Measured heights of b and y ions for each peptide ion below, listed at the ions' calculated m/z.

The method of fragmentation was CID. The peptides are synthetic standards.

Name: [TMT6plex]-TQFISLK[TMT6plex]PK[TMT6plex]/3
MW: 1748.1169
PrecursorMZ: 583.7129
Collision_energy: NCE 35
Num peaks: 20
188.642 1 y(1)^2
331.218 6 b(1)
376.276 7 y(1)
415.797 9 y(3)^2
459.276 8 b(2)
472.339 10 y(4)^2
473.328 73 y(2)
515.855 18 y(5)^2
572.397 10 y(6)^2
606.345 8 b(3)
638.905 100 b(7)^2
645.931 15 y(7)^2
709.960 24 y(8)^2
719.429 9 b(4)
806.461 6 b(5)
830.586 4 y(3)
919.545 5 b(6)
943.670 2 y(4)
1030.703 5 y(5)
1276.803 1 b(7)

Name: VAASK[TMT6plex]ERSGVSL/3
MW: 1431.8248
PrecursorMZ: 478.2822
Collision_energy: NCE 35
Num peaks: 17
171.113 6 b(2)
219.134 15 y(2)
242.150 1 b(3)
329.182 2 b(4)
343.724 3 b(5)^2
462.256 10 y(5)
486.295 5 b(7)^2
529.811 4 b(8)^2
552.832 4 y(8)^2
558.322 4 b(9)^2
596.348 15 y(9)^2
607.856 100 b(10)^2
618.357 2 y(6)
631.867 81 y(10)^2
651.372 76 b(11)^2
667.385 16 y(11)^2
747.400 4 y(7)

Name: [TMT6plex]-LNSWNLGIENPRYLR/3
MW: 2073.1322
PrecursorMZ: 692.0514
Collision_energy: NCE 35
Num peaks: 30
288.203 5 y(2)
343.254 31 b(1)
352.714 17 y(5)^2
409.735 76 y(6)^2
451.266 21 y(3)
457.297 19 b(2)
474.257 5 y(7)^2
530.799 7 y(8)^2
544.329 29 b(3)
559.309 19 y(9)^2
607.367 7 y(4)
615.851 17 y(10)^2
672.873 69 y(11)^2
704.420 7 y(5)
730.409 24 b(4)
765.912 12 y(12)^2
809.428 29 y(13)^2
812.444 29 b(12)^2
818.463 12 y(6)
844.451 52 b(5)
866.450 100 y(14)^2
893.976 40 b(13)^2
947.506 7 y(7)
950.518 86 b(14)^2
957.536 14 b(6)
1014.557 33 b(7)
1117.611 2 y(9)
1127.641 7 b(8)
1256.684 21 b(9)
1370.727 7 b(10)

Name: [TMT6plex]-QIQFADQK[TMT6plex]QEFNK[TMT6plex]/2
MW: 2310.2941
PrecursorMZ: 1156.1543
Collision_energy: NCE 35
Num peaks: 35
358.229 9 b(1)
376.276 6 y(1)
471.313 12 b(2)
490.319 5 y(2)
599.371 20 b(3)
626.377 1 y(6)^2
637.387 15 y(3)
690.406 21 y(7)^2
709.414 1 b(8)^2
746.440 20 b(4)
747.919 9 y(8)^2
766.430 11 y(4)
773.443 4 b(9)^2
783.438 2 y(9)^2
817.477 16 b(5)
837.964 4 b(10)^2
856.972 7 y(10)^2
894.488 13 y(5)
921.002 4 y(11)^2
932.504 100 b(6)
968.520 19 b(12)^2
977.544 35 y(12)^2
1060.562 16 b(7)
1251.746 12 y(6)
1379.805 56 y(7)
1417.820 8 b(8)
1494.832 17 y(8)
1545.879 8 b(9)
1565.869 19 y(9)
1674.922 16 b(10)
1712.937 11 y(10)
1821.990 8 b(11)
1840.996 6 y(11)
1936.033 8 b(12)
1954.080 8 y(12)

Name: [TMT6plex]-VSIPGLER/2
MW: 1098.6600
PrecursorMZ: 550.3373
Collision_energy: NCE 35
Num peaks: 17
175.119 32 y(1)
286.164 2 y(5)^2
304.162 2 y(2)
329.239 34 b(1)
342.706 2 y(6)^2
386.222 2 y(7)^2
416.271 36 b(2)
417.246 12 y(3)
474.267 9 y(4)
529.355 100 b(3)
571.320 51 y(5)
626.407 2 b(4)
683.429 25 b(5)
684.404 24 y(6)
771.436 71 y(7)
796.513 31 b(6)
925.556 63 b(7)

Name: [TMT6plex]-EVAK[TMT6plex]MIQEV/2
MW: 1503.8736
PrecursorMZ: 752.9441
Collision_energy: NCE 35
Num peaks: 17
359.213 9 b(1)
443.792 11 b(4)^2
458.281 7 b(2)
509.312 24 b(5)^2
529.318 4 b(3)
565.854 30 b(6)^2
573.841 1 y(8)^2
619.312 2 y(5)
629.883 72 b(7)^2
694.405 100 b(8)^2
886.576 4 b(4)
976.570 8 y(6)
1017.617 5 b(5)
1047.607 9 y(7)
1130.701 10 b(6)
1146.675 8 y(8)
1258.759 2 b(7)

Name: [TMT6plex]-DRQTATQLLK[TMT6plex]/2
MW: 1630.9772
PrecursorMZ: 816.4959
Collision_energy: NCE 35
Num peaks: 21
345.197 5 b(1)
376.276 21 y(1)
489.360 11 y(2)
501.298 5 b(2)
502.321 1 y(7)^2
515.778 5 b(7)^2
572.320 6 b(8)^2
602.444 8 y(3)
628.862 4 b(9)^2
629.357 3 b(3)
644.401 100 y(9)^2
730.502 9 y(4)
801.442 3 b(5)
831.550 5 y(5)
902.489 7 b(6)
1003.635 6 y(7)
1030.548 5 b(7)
1131.693 10 y(8)
1143.632 8 b(8)
1256.716 18 b(9)
1287.795 5 y(9)

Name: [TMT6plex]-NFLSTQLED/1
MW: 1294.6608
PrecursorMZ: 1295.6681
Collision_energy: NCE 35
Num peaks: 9
491.282 24 b(2)
604.366 40 b(3)
605.278 2 y(5)
691.398 27 b(4)
692.310 2 y(6)
792.445 21 b(5)
920.504 87 b(6)
1033.588 67 b(7)
1162.631 100 b(8)

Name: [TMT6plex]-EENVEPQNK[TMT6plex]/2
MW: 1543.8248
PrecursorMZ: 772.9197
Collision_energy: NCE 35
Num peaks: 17
359.213 10 b(1)
376.276 8 y(1)
488.255 16 b(2)
490.319 10 y(2)
593.817 1 y(8)^2
602.298 19 b(3)
618.377 4 y(3)
701.367 26 b(4)
715.430 100 y(4)
830.409 76 b(5)
844.473 18 y(5)
927.462 2 b(6)
943.541 7 y(6)
1055.521 5 b(7)
1057.584 12 y(7)
1169.564 6 b(8)
1186.627 7 y(8)

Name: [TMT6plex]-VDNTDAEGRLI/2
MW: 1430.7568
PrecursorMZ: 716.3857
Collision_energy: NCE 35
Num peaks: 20
245.186 1 y(2)
329.239 11 b(1)
387.211 1 y(7)^2
401.287 1 y(3)
444.266 39 b(2)
458.309 42 y(4)
558.308 7 b(3)
587.351 4 y(5)
594.296 48 b(9)^2
650.838 19 b(10)^2
658.388 89 y(6)
659.356 88 b(4)
773.415 9 y(7)
774.383 100 b(5)
845.420 12 b(6)
874.463 5 y(8)
974.463 37 b(7)
988.506 38 y(9)
1031.484 5 b(8)
1103.533 14 y(10)

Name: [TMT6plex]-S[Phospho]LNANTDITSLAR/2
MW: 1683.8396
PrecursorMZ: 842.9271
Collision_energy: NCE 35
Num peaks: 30
246.156 3 y(2)
330.706 1 y(6)^2
359.240 9 y(3)
388.219 1 y(7)^2
397.169 28 b(1)
438.743 2 y(8)^2
446.272 13 y(4)
495.764 2 y(9)^2
510.253 2 b(2)
531.283 6 y(10)^2
547.320 24 y(5)
588.304 14 y(11)^2
624.296 11 b(3)
644.846 10 y(12)^2
660.404 100 y(6)
695.333 19 b(4)
775.431 37 y(7)
809.376 25 b(5)
876.479 18 y(8)
910.423 9 b(6)
990.521 28 y(9)
1025.450 38 b(7)
1061.559 30 y(10)
1138.534 12 b(8)
1175.601 27 y(11)
1239.582 4 b(9)
1288.686 61 y(12)
1326.614 11 b(10)
1439.698 3 b(11)
1510.735 11 b(12)

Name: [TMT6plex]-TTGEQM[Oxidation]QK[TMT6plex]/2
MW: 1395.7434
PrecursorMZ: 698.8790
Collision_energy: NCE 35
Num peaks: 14
331.218 31 b(1)
376.276 46 y(1)
432.266 15 b(2)
489.287 15 b(3)
504.334 23 y(2)
618.330 100 b(4)
651.370 31 y(3)
746.388 31 b(5)
779.428 38 y(4)
893.424 15 b(6)
908.471 8 y(5)
965.492 31 y(6)
1021.482 15 b(7)
1066.540 31 y(7)

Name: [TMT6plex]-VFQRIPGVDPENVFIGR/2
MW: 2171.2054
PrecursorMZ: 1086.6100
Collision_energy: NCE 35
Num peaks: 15
621.364 2 b(9)^2
705.404 5 y(6)
706.880 1 y(13)^2
760.467 3 b(4)
873.551 2 b(5)
914.501 4 b(14)^2
931.500 100 y(8)
971.043 2 b(15)^2
1027.625 2 b(7)
1046.526 2 y(9)
1126.693 2 b(8)
1241.720 92 b(9)
1299.669 4 y(12)
1412.753 1 y(13)
1467.816 2 b(11)

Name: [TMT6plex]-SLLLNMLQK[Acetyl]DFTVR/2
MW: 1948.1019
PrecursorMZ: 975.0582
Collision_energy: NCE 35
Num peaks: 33
317.202 10 b(1)
375.235 7 y(3)
430.286 72 b(2)
522.303 89 y(4)
524.793 4 y(8)^2
543.370 63 b(3)
637.330 11 y(5)
647.335 2 y(10)^2
656.454 63 b(4)
656.897 3 b(9)^2
703.877 7 y(11)^2
714.410 9 b(10)^2
760.419 3 y(12)^2
770.497 57 b(5)
807.436 22 y(6)
816.961 4 y(13)^2
838.468 9 b(12)^2
888.002 5 b(13)^2
901.538 58 b(6)
935.495 39 y(7)
1014.622 37 b(7)
1048.579 38 y(8)
1142.681 41 b(8)
1179.619 45 y(9)
1293.662 92 y(10)
1312.786 17 b(9)
1406.746 100 y(11)
1427.813 82 b(10)
1519.830 43 y(12)
1574.881 10 b(11)
1632.914 16 y(13)
1675.929 6 b(12)
1774.997 7 b(13)